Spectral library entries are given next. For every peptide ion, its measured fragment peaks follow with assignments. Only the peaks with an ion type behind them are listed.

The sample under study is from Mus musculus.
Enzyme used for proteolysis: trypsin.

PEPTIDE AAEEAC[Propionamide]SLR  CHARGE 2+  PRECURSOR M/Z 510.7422
```text
102.06,53 (imm E)
115.09,75 (a2)
143.08,81 (b2)
175.12,75 (y1)
375.23,46 (y3)
549.28,80 (y4)
620.32,100 (y5)
731.35,17 (y6-18)
749.36,95 (y6)
860.39,23 (y7-18)
878.40,85 (y7)
```
Confidence: very likely